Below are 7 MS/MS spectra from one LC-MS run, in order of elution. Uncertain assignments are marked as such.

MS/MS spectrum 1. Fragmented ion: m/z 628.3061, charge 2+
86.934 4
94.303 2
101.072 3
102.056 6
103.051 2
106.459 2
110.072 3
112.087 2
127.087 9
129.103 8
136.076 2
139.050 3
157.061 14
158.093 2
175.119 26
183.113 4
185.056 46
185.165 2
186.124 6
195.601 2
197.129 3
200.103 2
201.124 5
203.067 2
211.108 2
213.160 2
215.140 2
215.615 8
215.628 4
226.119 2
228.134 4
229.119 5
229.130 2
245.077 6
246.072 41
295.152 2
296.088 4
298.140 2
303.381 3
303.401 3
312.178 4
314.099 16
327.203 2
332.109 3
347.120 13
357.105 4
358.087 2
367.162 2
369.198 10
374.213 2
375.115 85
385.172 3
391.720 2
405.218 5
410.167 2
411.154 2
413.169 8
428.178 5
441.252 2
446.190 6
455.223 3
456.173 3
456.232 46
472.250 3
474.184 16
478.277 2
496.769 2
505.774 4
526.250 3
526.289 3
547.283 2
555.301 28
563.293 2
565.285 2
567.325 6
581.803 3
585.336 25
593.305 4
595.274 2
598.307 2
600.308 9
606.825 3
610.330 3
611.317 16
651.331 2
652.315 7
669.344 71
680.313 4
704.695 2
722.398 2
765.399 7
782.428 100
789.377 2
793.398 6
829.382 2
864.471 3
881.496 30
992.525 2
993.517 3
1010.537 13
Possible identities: {"[+43.0058]-SDEVLNVSGHR": "medium"}
Neutral mass: 1254.598 Da
Peak assignments: imm. E at 102.056, a1 at 103.051, imm. H at 110.072, imm. R-NH3 at 112.087, y1-NH3 at 158.093, y1 at 175.119, int. VL-CO at 185.165, int. EV-CO at 201.124, int. EV-H2O at 211.108, int. VL at 213.160, int. LN at 228.134, int. EV at 229.119, int. DE at 245.077, b2 at 246.072, y2-NH3 at 295.152, y2 at 312.178, int. VLN at 327.203, a3 at 347.120, b3-H2O at 357.105, y3 at 369.198, b3 at 375.115, y7 2+ at 391.720, y8 2+ at 441.252, a4 at 446.190, b4-H2O at 456.173, y4 at 456.232, b4 at 474.184, y9-H2O 2+ at 496.769, y9 2+ at 505.774, y5 at 555.301, y10 2+ at 563.293, y6-H2O at 651.331, y6-NH3 at 652.315, y6 at 669.344, y7-NH3 at 765.399, y7 at 782.428, y8-NH3 at 864.471, y8 at 881.496, y9-H2O at 992.525, y9-NH3 at 993.517, y9 at 1010.537

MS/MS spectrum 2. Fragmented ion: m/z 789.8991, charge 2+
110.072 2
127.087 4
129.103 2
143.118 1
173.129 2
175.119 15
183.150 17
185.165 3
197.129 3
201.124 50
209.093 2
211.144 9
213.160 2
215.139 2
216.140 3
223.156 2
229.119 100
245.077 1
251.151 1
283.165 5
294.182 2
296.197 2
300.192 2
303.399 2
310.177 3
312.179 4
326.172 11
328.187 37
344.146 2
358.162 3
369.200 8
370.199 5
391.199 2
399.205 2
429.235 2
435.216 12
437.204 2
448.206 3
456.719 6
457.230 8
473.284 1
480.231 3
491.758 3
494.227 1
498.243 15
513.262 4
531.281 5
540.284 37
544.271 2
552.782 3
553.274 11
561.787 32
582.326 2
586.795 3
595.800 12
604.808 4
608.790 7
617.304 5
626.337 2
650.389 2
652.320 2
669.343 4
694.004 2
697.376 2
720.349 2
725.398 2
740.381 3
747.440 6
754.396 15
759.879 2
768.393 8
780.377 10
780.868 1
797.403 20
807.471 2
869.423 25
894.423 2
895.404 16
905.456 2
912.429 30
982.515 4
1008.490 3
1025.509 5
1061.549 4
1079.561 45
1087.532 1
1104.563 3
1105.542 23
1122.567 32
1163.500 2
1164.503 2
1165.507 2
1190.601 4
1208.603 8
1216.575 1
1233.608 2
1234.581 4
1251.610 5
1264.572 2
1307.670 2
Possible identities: no peptide assigned
Neutral mass: 1577.784 Da

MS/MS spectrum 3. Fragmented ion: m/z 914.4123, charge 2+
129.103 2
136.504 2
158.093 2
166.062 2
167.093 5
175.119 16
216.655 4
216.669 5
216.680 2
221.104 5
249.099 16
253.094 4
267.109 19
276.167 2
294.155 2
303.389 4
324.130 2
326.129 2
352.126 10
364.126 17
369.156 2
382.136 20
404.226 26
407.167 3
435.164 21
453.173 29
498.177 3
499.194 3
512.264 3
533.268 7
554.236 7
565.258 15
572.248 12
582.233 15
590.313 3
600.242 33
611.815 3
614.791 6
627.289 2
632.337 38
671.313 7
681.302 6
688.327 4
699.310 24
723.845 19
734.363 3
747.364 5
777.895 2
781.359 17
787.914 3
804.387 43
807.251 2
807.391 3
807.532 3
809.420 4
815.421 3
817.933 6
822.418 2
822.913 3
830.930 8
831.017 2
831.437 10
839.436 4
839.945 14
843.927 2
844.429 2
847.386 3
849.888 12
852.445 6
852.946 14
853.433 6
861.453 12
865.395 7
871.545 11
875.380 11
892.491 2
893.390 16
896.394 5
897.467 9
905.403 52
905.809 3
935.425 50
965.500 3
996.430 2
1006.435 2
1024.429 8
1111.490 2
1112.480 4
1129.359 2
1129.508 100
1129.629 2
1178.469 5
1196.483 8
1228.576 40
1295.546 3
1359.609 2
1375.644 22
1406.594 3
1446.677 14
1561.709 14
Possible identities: {"EHDAFVH[+57.0215]MGDVEGATR": "fairly high"}
Bond coverage: 14 of 15 | Organism: Methanococcus maripaludis | Neutral mass: 1826.810 Da
Peak assignments: y1-NH3 at 158.093, y1 at 175.119, b2-H2O at 249.099, int. HD at 253.094, b2 at 267.109, y2 at 276.167, int. VH[+57.0215] at 294.155, int. HDA at 324.130, int. H[+57.0215]M at 326.129, b3-H2O at 364.126, b3 at 382.136, y4 at 404.226, b4-H2O at 435.164, b4 at 453.173, int. H[+57.0215]MGD at 498.177, int. AFVH[+57.0215] at 512.264, y5 at 533.268, y10 2+ at 565.258, a5 at 572.248, b5-H2O at 582.233, b5 at 600.242, y11 2+ at 614.791, y6 at 632.337, a6 at 671.313, b6-H2O at 681.302, y12 2+ at 688.327, b6 at 699.310, y13 2+ at 723.845, y7 at 747.364, y14 2+ at 781.359, y8 at 804.387, y15 2+ at 849.888, a7 at 865.395, b7-H2O at 875.380, b7 at 893.390, p-H2O 2+ at 905.403, y9 at 935.425, b8 at 1024.429, y10-H2O at 1111.490, y10-NH3 at 1112.480, y10 at 1129.508, b10-H2O at 1178.469, b10 at 1196.483, y11 at 1228.576, b11 at 1295.546, y12 at 1375.644, b12-H2O at 1406.594, y13 at 1446.677, y14 at 1561.709

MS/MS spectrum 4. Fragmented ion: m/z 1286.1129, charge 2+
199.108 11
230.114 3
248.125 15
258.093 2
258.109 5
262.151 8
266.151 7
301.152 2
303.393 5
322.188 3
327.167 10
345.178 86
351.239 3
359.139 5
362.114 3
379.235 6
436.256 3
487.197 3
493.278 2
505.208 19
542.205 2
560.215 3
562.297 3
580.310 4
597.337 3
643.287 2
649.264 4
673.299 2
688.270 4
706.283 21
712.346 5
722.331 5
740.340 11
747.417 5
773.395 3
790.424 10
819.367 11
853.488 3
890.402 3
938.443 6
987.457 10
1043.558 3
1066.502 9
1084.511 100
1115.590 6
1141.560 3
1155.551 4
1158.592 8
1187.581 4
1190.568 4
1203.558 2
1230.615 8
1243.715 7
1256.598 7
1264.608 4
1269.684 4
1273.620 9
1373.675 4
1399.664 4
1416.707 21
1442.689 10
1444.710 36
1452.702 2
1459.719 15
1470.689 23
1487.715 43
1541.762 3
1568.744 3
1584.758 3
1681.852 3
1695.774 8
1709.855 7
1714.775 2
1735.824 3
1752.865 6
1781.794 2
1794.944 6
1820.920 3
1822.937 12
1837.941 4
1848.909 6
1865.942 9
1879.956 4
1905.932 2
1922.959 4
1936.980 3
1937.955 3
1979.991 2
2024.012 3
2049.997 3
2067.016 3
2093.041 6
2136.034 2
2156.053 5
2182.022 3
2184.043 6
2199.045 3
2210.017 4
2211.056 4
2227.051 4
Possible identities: {"KELGYRPGVDDE[+57.0215]APPALGGSC[+57.0215]PTQ": "medium"}
Neutral mass: 2570.211 Da
Peak assignments: int. PT at 199.108, y2-H2O at 230.114, y2 at 248.125, int. C[+57.0215]P at 258.093, int. E[+57.0215]A at 258.109, int. APP at 266.151, y3-H2O at 327.167, y3 at 345.178, int. C[+57.0215]PT at 359.139, int. GGSC[+57.0215] at 362.114, int. PPAL at 379.235, int. PPALG at 436.256, y4-H2O at 487.197, int. PPALGG at 493.278, y4 at 505.208, y6 at 649.264, y7-H2O at 688.270, y7 at 706.283, b6 at 747.417, y8 at 819.367, y9 at 890.402, y10 at 987.457, y11-H2O at 1066.502, y11 at 1084.511, b10 at 1115.590, y12 at 1155.551, b11 at 1230.615, b12-NH3 at 1399.664, a13 at 1459.719, b13-NH3 at 1470.689, b13 at 1487.715, b14 at 1584.758, b16-NH3 at 1735.824, b16 at 1752.865, a17 at 1837.941, b17-NH3 at 1848.909, b17 at 1865.942, b18-NH3 at 1905.932, b18 at 1922.959, b19 at 1979.991, b20-NH3 at 2049.997, b20 at 2067.016, a21 at 2199.045, b21-NH3 at 2210.017, b21 at 2227.051

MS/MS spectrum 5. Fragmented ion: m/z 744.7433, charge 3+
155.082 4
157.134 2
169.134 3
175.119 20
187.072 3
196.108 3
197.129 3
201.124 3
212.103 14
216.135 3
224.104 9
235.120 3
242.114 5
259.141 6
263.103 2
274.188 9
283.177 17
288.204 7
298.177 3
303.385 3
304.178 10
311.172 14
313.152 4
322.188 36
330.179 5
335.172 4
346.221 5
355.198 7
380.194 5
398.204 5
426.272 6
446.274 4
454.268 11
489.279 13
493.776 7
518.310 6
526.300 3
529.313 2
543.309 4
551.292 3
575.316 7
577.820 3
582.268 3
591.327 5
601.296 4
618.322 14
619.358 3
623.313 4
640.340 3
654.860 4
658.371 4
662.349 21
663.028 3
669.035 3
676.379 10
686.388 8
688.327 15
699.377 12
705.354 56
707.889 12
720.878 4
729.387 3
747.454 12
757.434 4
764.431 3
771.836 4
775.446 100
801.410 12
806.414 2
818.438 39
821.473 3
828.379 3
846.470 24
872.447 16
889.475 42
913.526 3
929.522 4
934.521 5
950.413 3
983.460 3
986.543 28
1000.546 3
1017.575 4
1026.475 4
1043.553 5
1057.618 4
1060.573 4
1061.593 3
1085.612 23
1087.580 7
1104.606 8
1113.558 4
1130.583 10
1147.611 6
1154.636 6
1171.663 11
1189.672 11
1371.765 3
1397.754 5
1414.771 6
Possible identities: {"AIHPVTGVPGGVSKALSEEK[+100.0160]R": "medium", "AIHPVTGVPGGVSK[+100.0160]ALSEEKR": "very low"}
Neutral mass: 2231.208 Da
Peak assignments, taking the likeliest candidate: a2 at 157.134, y1 at 175.119, int. PGG at 212.103, int. PVT at 298.177, b3-H2O at 304.178, int. GVPG at 311.172, b3 at 322.188, int. PVTG at 355.198, int. PGGVS at 398.204, int. PVTGV at 454.268, b11 2+ at 493.776, b5 at 518.310, int. PGGVSK at 526.300, b12 2+ at 543.309, b13-H2O 2+ at 577.820, b6 at 619.358, b7-H2O at 658.371, b7 at 676.379, b15 2+ at 686.388, y13-NH3 2+ at 720.878, y13 2+ at 729.387, a8 at 747.454, b8-H2O at 757.434, b8 at 775.446, b10 at 929.522, b11 at 986.543, a12 at 1057.618, y8 at 1060.573, b12 at 1085.612, b13-H2O at 1154.636, b15 at 1371.765

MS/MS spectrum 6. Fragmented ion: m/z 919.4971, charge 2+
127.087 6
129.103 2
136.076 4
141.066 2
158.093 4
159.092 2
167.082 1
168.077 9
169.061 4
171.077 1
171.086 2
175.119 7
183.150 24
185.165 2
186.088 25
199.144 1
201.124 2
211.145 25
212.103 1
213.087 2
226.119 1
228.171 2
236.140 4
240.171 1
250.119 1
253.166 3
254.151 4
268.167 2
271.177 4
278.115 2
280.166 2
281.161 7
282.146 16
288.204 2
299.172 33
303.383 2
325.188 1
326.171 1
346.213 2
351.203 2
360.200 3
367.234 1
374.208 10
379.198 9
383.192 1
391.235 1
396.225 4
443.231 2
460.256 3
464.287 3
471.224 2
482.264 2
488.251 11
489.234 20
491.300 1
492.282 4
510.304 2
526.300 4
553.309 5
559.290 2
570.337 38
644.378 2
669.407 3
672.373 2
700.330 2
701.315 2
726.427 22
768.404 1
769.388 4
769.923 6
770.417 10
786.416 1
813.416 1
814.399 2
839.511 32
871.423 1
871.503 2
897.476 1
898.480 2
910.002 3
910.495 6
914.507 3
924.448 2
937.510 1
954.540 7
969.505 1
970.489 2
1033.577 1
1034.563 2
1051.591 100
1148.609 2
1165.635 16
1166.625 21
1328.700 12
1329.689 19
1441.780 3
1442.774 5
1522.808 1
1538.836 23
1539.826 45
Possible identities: {"QGIPLYN[+0.9840]PDIGVPLGQR": "medium", "QGIPLYNPDIGVPLGQR with an M+1 precursor": "very low"}
Neutral mass: 1836.980 Da
Peak assignments, taking the likeliest candidate: imm. Y at 136.076, a2 at 158.093, b2-H2O at 168.077, b2-NH3 at 169.061, y1 at 175.119, int. IP-CO at 183.150, b2 at 186.088, int. IP at 211.145, int. N[+0.9840]P at 213.087, int. GVP at 254.151, int. GIP at 268.167, a3 at 271.177, b3-H2O at 281.161, b3-NH3 at 282.146, b3 at 299.172, int. PDI at 326.171, y3 at 360.200, int. IGVP at 367.234, int. PLY at 374.208, b4-NH3 at 379.198, int. PDIG at 383.192, b4 at 396.225, int. PDIGV at 482.264, int. PLYN[+0.9840] at 489.234, b5-H2O at 491.300, b5-NH3 at 492.282, y10 2+ at 526.300, y5-NH3 at 553.309, y5 at 570.337, a6 at 644.378, y6 at 669.407, b6 at 672.373, int. PLYN[+0.9840]PD at 701.315, y7 at 726.427, b7-H2O at 769.388, y14 2+ at 770.417, y8 at 839.511, p-H2O 2+ at 910.495, y9-NH3 at 937.510, y9 at 954.540, y10-H2O at 1033.577, y10-NH3 at 1034.563, y10 at 1051.591, y11-H2O at 1148.609, y11 at 1166.625, y12 at 1329.689, y13 at 1442.774, y14 at 1539.826

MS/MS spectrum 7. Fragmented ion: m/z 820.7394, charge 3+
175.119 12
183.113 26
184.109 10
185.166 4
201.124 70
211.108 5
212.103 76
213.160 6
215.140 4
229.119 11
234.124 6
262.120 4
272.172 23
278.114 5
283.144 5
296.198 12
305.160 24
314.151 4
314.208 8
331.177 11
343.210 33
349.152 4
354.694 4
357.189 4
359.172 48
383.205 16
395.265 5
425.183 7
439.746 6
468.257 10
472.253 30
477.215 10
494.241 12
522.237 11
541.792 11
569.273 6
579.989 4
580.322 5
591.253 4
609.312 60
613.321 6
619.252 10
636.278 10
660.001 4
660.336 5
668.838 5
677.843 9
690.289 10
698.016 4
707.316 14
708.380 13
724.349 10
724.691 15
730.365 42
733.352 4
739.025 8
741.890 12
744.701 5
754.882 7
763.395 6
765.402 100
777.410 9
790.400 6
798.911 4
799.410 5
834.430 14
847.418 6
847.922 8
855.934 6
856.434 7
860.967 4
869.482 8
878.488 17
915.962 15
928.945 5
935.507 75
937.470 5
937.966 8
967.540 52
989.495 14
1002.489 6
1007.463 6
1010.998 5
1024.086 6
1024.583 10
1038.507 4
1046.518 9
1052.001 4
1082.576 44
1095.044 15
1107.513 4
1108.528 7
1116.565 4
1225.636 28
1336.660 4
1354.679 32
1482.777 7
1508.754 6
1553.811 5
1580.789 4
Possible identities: {"EVPNFYNAKEE[+57.0215]FGIGVHEAPR": "very low", "EVPNFYNAKE[+57.0215]EFGIGVHEAPR": "very low", "EVPNFYNAK[+57.0215]EEFGIGVHEAPR": "very low"}
Neutral mass: 2459.196 Da
Peak assignments, taking the likeliest candidate: y1 at 175.119, int. PN-CO at 184.109, a2 at 201.124, b2-H2O at 211.108, int. PN at 212.103, b2 at 229.119, int. NF-CO at 234.124, int. NF at 262.120, y2 at 272.172, int. YN at 278.114, y5 2+ at 305.160, y3 at 343.210, int. YNA at 349.152, y6 2+ at 354.694, int. PNF at 359.172, y7 2+ at 383.205, int. NFY at 425.183, y8 2+ at 439.746, y9 2+ at 468.257, y4 at 472.253, int. PNFY at 522.237, y10 2+ at 541.792, b5-H2O at 569.273, y5 at 609.312, int. PNFYN at 636.278, int. PNFYNA at 707.316, y6 at 708.380, y19 3+ at 744.701, y13-NH3 2+ at 754.882, y13 2+ at 763.395, y7 at 765.402, y14-NH3 2+ at 790.400, y14 2+ at 798.911, y14 2+ isotope at 799.410, y15-NH3 2+ at 847.418, y15-NH3 2+ isotope at 847.922, y15 2+ at 855.934, y15 2+ isotope at 856.434, y8 at 878.488, y16-NH3 2+ at 928.945, y9 at 935.507, y16 2+ at 937.470, y16 2+ isotope at 937.966, y17-NH3 2+ at 1002.489, y17 2+ at 1010.998, y10 at 1082.576, y13-NH3 at 1508.754

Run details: The sample is from Methanococcus maripaludis. The study asks which genes and proteins of the methanogenic archaeon Methanococcus maripaludis respond to selenium supply. Five replicate cultures grown with selenite (culture 0) were serially passaged eight times in selenium-free medium (cultures 1 to 8), and the proteome and transcriptome of selenium-adequate and selenium-depleted cells were compared. Selenium sources and putative transporter mutants were further tested with a reporter strain. Conditions of this sample: strain: JJ (DSM 2067); genome: CP026606; material: cells; medium: McSe medium. The proteins were cleaved with trypsin. Fragmentation was carried out by HCD, with Q Exactive as the instrument.